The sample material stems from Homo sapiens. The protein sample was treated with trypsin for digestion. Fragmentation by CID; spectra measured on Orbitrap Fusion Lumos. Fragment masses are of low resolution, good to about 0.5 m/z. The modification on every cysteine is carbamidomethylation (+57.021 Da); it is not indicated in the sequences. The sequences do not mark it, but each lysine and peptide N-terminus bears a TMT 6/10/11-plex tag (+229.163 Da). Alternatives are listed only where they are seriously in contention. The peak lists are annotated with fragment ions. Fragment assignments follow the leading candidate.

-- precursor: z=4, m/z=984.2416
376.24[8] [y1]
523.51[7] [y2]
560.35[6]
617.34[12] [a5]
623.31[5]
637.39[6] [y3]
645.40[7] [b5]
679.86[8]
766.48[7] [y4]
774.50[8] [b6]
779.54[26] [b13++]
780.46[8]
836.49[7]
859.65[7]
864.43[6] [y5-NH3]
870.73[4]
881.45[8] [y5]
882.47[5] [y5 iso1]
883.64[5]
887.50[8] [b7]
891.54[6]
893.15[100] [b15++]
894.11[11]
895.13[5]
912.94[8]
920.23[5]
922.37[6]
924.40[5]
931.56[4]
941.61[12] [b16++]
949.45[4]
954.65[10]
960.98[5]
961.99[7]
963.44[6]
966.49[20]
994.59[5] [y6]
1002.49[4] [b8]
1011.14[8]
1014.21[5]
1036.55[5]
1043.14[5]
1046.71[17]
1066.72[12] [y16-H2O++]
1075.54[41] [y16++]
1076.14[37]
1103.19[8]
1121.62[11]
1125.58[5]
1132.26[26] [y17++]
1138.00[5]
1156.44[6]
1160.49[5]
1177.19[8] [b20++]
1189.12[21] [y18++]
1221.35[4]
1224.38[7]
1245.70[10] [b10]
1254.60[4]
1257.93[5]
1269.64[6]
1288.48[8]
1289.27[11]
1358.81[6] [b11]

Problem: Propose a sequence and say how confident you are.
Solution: SAGTVELDDQIQANLPDEQVLSEEEIDENFK [99%]

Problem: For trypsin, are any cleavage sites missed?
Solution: None present.